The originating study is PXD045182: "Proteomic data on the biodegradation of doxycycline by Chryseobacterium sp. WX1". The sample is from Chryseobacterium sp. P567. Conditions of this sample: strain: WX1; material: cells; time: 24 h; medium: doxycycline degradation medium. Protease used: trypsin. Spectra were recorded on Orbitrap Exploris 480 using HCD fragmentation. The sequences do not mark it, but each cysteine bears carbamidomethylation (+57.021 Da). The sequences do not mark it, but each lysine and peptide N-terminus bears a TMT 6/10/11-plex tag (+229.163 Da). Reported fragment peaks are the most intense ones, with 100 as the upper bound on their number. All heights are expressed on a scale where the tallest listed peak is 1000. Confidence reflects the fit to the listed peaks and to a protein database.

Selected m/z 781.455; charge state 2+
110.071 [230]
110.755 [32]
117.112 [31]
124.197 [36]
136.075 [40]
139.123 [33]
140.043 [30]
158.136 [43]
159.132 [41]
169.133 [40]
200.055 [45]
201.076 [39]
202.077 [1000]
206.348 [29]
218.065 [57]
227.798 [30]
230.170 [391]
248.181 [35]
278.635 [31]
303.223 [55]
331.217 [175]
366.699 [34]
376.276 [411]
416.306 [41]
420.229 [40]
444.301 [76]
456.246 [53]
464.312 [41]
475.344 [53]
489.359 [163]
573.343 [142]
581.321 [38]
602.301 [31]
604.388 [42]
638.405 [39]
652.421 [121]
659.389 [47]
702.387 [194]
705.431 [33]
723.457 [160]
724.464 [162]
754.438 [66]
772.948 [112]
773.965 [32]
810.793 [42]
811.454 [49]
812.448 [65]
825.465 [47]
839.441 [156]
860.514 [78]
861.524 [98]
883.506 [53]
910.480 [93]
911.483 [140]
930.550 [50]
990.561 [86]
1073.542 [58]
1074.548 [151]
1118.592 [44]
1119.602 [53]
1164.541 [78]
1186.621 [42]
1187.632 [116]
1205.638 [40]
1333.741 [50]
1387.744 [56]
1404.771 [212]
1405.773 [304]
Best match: TIEEHAYIK - 0.99
Modified residues: only the fixed ones; Monoisotopic mass: 1560.8917 Da; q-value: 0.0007; Neutral mass: 1560.895 Da; Specificity: one end was not made by the enzyme; Order not fixed by the main ion series: none
Peaks accounted for: 376.28 -> y1 +K | 489.36 -> y2 +I | 652.42 -> y3 +Y | 723.46 -> y4 +A | 860.51 -> y5 +H | 1118.59 -> y7 +EE | 331.22 -> b1 +T | 444.30 -> b2 +I | 573.34 -> b3 +E | 702.39 -> b4 +E | 839.44 -> b5 +H | 420.23 -> b5²⁺ | 910.48 -> b6 +A | 1073.54 -> b7 +Y | 1186.62 -> b8 +I | 303.22 -> a1 | 416.31 -> a2 | 811.45 -> a5 | 110.07 -> Imm-H | 136.08 -> Imm-Y | 230.17 -> intact tag | 1119.60 -> y7 isotope